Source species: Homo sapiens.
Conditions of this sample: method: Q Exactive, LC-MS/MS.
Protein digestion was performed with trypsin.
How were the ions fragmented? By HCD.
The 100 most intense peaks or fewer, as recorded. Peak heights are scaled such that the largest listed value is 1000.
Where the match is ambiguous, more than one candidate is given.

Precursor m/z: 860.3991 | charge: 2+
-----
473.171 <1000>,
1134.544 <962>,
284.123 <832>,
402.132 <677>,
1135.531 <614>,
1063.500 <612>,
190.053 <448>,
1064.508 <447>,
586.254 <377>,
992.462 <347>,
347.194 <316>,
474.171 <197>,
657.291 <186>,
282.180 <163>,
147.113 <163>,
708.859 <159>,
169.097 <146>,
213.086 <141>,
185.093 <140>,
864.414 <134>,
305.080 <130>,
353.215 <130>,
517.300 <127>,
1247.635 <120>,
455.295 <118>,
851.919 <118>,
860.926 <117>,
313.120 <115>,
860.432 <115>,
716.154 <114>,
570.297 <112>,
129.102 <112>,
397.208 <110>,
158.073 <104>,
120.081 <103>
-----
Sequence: (ac)-M(ox)DPALAAQMSEAVAEK
Conf.: 99%
Modifications: acetylation on the N-terminus and oxidation on M1; Formula: C71H118N18O27S2; Precursor mass error: -1.1 ppm; Share of listed intensity explained: 82%; Precursor neutral mass: 1718.784 Da
Marked peaks: 129.102 is y1-H2O, 147.113 is y1, 169.097 is internal PA, 185.093 is internal DP-CO, 190.053 is b1, 213.086 is internal DP, 282.180 is internal PAL, 284.123 is internal DPA, 305.080 is b2, 347.194 is y3, 353.215 is internal PALA, 397.208 is internal DPAL, 402.132 is b3, 473.171 is b4, 474.171 is b4+i, 517.300 is y5, 586.254 is b5, 657.291 is b6, 864.414 is y8, 992.462 is y9, 1063.500 is y10, 1064.508 is y10+i, 1134.544 is y11, 1247.635 is y12